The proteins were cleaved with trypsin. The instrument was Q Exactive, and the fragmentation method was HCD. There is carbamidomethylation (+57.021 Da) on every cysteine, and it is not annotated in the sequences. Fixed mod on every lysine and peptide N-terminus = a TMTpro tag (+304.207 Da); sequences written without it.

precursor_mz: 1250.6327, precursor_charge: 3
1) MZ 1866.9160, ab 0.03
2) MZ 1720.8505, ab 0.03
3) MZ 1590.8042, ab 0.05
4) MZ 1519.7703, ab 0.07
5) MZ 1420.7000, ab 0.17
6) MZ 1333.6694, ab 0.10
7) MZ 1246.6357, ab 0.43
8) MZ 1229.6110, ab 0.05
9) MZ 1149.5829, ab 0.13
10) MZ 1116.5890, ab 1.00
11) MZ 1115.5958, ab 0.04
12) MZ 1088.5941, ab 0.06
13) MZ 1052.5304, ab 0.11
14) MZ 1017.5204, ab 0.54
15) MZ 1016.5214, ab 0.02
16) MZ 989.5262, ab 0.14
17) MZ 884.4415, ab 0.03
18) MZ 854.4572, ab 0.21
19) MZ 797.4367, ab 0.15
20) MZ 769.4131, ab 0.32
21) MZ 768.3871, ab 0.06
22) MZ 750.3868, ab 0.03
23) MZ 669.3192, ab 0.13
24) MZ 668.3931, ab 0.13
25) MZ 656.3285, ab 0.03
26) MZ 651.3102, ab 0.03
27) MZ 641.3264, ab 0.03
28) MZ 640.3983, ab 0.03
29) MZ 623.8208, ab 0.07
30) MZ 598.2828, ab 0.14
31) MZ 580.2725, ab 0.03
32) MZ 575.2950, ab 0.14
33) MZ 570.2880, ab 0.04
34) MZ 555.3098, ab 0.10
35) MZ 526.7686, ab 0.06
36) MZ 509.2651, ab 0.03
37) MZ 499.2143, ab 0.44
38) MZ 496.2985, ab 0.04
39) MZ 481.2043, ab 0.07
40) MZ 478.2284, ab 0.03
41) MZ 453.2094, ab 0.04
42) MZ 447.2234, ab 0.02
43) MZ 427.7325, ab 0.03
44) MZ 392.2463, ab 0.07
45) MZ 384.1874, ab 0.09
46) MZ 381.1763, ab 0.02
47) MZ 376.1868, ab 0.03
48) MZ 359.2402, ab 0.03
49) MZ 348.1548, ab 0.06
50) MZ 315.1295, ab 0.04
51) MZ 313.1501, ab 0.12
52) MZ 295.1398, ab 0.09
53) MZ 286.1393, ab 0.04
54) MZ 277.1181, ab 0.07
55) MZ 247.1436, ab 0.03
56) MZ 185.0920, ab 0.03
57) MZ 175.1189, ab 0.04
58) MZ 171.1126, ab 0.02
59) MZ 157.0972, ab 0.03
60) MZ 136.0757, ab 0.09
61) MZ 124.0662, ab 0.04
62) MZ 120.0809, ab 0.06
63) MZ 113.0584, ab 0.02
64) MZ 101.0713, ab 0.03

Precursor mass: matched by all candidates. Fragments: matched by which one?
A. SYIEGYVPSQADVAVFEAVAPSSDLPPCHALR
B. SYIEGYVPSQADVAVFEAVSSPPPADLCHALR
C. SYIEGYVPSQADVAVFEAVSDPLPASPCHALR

The answer is B.

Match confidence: secure, 99%
Identified fragments: [(1116.59, "b7"), (1017.52, "b6"), (499.21, "int(PSQAD)"), (1246.64, "y11"), (769.41, "y6"), (854.46, "b5"), (1420.70, "y13"), (797.44, "b4"), (575.30, "y10²⁺"), (598.28, "int(PSQADV)"), (989.53, "a6"), (1149.58, "y10"), (668.39, "b3"), (313.15, "int(PSQ)"), (1052.53, "y9"), (555.31, "b2"), (1333.67, "y12"), (384.19, "int(PSQA)"), (136.08, "immonium Y"), (295.14, "int(PSQ-H2O)"), (1519.77, "y14"), (277.12, "int(FE)"), (392.25, "b1"), (623.82, "y11²⁺"), (1088.59, "a7"), (348.15, "int(FEA)"), (120.08, "immonium F"), (526.77, "y9²⁺"), (1590.80, "y15"), (1229.61, "y11-NH3"), (286.14, "int(ADV)"), (175.12, "y1"), (496.30, "y4"), (315.13, "int(QAD)"), (157.10, "int(PS-CO)"), (884.44, "y7"), (101.07, "immonium Q"), (1866.92, "y17"), (478.23, "int(PPPAD)"), (185.09, "int(PS)"), (640.40, "a3"), (656.33, "y5"), (247.14, "int(VF)"), (359.24, "y3"), (376.19, "int(VFE)"), (381.18, "int(PPAD)"), (447.22, "int(YVPS)"), (171.11, "int(VA)")]